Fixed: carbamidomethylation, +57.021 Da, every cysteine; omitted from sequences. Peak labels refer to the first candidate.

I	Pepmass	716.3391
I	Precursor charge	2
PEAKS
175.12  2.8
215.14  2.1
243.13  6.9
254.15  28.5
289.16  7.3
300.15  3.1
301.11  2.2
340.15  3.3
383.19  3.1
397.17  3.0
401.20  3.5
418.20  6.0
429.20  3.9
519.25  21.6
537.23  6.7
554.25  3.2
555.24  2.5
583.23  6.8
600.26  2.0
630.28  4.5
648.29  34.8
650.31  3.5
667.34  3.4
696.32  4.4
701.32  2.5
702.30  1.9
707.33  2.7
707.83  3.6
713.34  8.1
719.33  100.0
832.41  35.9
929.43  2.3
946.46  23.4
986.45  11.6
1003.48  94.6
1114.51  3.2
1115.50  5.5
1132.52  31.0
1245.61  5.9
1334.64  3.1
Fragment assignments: y1 = 175.12, internal LE-CO = 215.14, internal LE = 243.13, y2 = 289.16, b3 = 300.15, internal EGN = 301.11, a4 = 401.20, y3 = 418.20, b4 = 429.20, y4 = 519.25, b6-NH3 = 583.23, b6 = 600.26, y5-H2O = 630.28, y5 = 648.29, b7-NH3 = 696.32, y6-H2O = 701.32, y6-NH3 = 702.30, p-H2O++ = 707.33, p-NH3++ = 707.83, b7 = 713.34, y6 = 719.33, y7 = 832.41, y8-NH3 = 929.43, y8 = 946.46, y9-NH3 = 986.45, y9 = 1003.48, y10-H2O = 1114.51, y10-NH3 = 1115.50, y10 = 1132.52, y11 = 1245.61
Shortlist:
  AS(fo)LEGNLAETENR: likely, 70%
  (fo)-ASLEGNLAETENR: unlikely, 15%
Species: Homo sapiens

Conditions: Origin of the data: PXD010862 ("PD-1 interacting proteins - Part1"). In terms of species, the sample is from Mus musculus. Short-term expanded CD4+ T cells were lysed in n-dodecyl-β-maltoside buffer. Affinity purification was on Strep-Tactin beads with D-biotin elution, then tryptic digestion. Analysis was on an Orbitrap Fusion Lumos using DDA HCD for the spectral library and SWATH-MS for quantification. The sample: material: CD4+ effector T cells; extract: Strep-Tactin affinity purification of PD-1 complexes. Digestion was done with trypsin. Source instrument: Orbitrap Fusion Lumos. These are deconvoluted peaks, so an ion of higher charge, the precursor included, can appear at its 1+ m/z.